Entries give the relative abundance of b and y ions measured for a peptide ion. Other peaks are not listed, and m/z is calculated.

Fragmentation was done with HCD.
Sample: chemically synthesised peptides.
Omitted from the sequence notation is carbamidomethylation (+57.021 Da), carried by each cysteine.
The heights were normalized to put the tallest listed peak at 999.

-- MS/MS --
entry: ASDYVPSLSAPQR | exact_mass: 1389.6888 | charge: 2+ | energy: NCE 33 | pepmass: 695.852
   ProductMz        Abund   Annotation
======================================
     159.076           17           b2
     175.119           27           y1
     274.103          171           b3
     400.230           32           y3
     428.238           60         y8++
     437.167          110           b4
     471.267           25           y4
     536.235           31           b5
     558.299           58           y5
     559.304           11        y10++
     671.383           24           y6
     758.416           44           y7
     855.468          999           y8
     954.537           55           y9
    1117.600           11          y10
    1232.627            8          y11

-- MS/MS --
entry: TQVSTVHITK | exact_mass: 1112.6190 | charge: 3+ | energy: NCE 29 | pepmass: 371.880
   ProductMz        Abund   Annotation
======================================
     147.113          349           y1
     230.114          894           b2
     248.160          380           y2
     249.655          279         y4++
     299.190          107         y5++
     329.182           64           b3
     349.713          363         y6++
     361.245          376           y3
     393.229          999         y7++
     416.214           48           b4
     442.764          376         y8++
     597.372          394           y5
     698.420          586           y6
     785.452          966           y7

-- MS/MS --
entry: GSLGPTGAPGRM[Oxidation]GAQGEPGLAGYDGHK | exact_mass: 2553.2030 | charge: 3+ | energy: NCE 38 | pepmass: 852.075
   ProductMz        Abund   Annotation
======================================
     145.061           57           b2
     147.113           89           y1
     258.145           95           b3
     284.172          394           y2
     315.166          154           b4
     341.193          782           y3
     456.220          327           y4
     459.227           28         y9++
     507.754          225        y10++
     570.288           39           b7
     578.282           36        b13++
     619.283          172           y5
     676.305          542           y6
     747.342          517           y7
     860.426          144           y8
     917.448          357           y9
     957.450          183        y19++
    1014.500          999          y10
    1021.479           62        y21++
    1072.003           39        y22++
    1120.529           33        y23++
    1149.040           37        y24++
    1200.564           85          y12
    1540.717           37          b17
    1637.770           58          b18

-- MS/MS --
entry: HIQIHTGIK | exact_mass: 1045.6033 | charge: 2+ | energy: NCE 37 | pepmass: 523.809
   ProductMz        Abund   Annotation
======================================
     147.113          999           y1
     251.150          893           b2
     260.197           77           y2
     315.180          104         b5++
     317.218          168           y3
     365.703           96         b6++
     379.209          353           b3
     394.214          304         b7++
     418.266          431           y4
     492.293          281           b4
     555.325          373           y5
     668.409          239           y6
     796.468          477           y7
     909.552          309           y8

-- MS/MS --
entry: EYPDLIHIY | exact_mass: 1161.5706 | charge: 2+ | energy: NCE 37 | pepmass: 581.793
   ProductMz        Abund   Annotation
======================================
     182.081          286           y1
     293.113          108           b2
     295.165          200           y2
     390.166           42           b3
     432.224          999           y3
     435.740          431         y7++
     545.308          125           y4
     658.392          207           y5
     773.419          380           y6
     870.472          362           y7

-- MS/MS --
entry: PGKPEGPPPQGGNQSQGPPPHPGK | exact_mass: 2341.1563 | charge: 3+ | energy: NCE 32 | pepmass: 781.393
   ProductMz        Abund   Annotation
======================================
     147.113          253           y1
     155.081          199           b2
     204.134          130           y2
     283.176          592           b3
     301.187          999           y3
     380.703          253         b8++
     429.229          110         b9++
     566.293          183           b6
     607.302          127        b13++
     632.352          395           y6
     663.346          171           b7
     671.331          159        b14++
     679.334          125        y14++
     729.404          356           y7
     760.399          152           b8
     786.426          625           y8
     791.890          189        y16++
     840.416          380        y17++
     888.942          244        y18++
     914.484          139           y9
     917.453          174        y19++
    1001.516          486          y10
    1021.496          238        b21++
    1030.501          418        y21++
    1357.661          118          y14

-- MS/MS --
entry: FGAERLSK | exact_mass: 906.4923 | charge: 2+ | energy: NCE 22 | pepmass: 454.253
   ProductMz        Abund   Annotation
======================================
     147.113          496           y1
     205.097          707           b2
     234.145          279           y2
     276.134          208           b3
     347.229           64           y3
     352.208          397         y6++
     380.719          999         y7++
     405.177          152           b4
     503.330          294           y4
     561.278          114           b5
     632.373          290           y5
     674.362          241           b6
     703.410          568           y6
     760.431          934           y7
     761.394          700           b7

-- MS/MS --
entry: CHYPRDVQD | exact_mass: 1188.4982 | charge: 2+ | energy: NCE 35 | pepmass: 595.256
   ProductMz        Abund   Annotation
======================================
     134.045           38           y1
     262.103           42           y2
     298.097          999           b2
     415.174          135         b6++
     461.160          300           b3
     464.708           24         b7++
     515.241          106         y8++
     528.738           35         b8++
     632.300           52           y5
     729.353          880           y6
     829.341           93           b6
     892.416          775           y7
     928.409           66           b7
    1029.475           24           y8

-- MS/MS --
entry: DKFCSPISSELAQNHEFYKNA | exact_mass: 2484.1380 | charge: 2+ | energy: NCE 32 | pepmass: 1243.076
   ProductMz        Abund   Annotation
======================================
     244.129          753           b2
     332.193          836           y3
     391.198          999           b3
     495.256          549           y4
     551.228          789           b4
     638.260          706           b5
     642.325          500           y5
     848.397          632           b7
     908.426          665           y7
     922.418          617        b16++
    1022.461          372           b9
    1022.469          372           y8
    1141.531          633        b19++
    1185.563          321        y20++
    1221.565          494          y10

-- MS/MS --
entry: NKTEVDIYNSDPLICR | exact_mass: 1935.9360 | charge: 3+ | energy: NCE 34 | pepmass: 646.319
   ProductMz        Abund   Annotation
======================================
     175.119           86           y1
     243.145           78           b2
     329.689          167         y5++
     335.150           71           y2
     448.234          141           y3
     473.235           25           b4
     561.318           89           y4
     572.304           51           b5
     658.370          999           y5
     687.331          177           b6
     773.397           71           y6
     800.415          156           b7
     860.429           98           y7
     963.478           26           b8
     974.472          131           y8
    1137.536           17           y9

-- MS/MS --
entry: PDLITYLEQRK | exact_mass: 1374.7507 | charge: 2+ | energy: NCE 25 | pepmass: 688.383
   ProductMz        Abund   Annotation
======================================
     147.113           43           y1
     213.087          324           b2
     303.214           46           y2
     326.171          853           b3
     431.272          188           y3
     439.255          312           b4
     469.259           42         y7++
     525.801           56         y8++
     540.303          116           b5
     560.315          222           y4
     582.343          582         y9++
     615.330          148        b10++
     639.856          164        y10++
     673.399          308           y5
     703.366           94           b6
     816.450           48           b7
     836.462          404           y6
     937.510          999           y7
     945.493           45           b8
    1050.594          261           y8
    1073.551           10           b9
    1163.678           99           y9
    1229.652           23          b10
    1278.705           51          y10

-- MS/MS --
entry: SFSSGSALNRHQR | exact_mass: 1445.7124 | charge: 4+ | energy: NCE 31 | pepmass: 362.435
   ProductMz        Abund   Annotation
======================================
     175.119          563           y1
     220.622           48         y3++
     235.108          106           b2
     303.178          110           y2
     355.694          220         y5++
     412.236          406         y6++
     440.236          211           y3
     447.754          325         y7++
     491.270          265         y8++
     519.781          999         y9++
     563.297          591        y10++
     606.813          140        y11++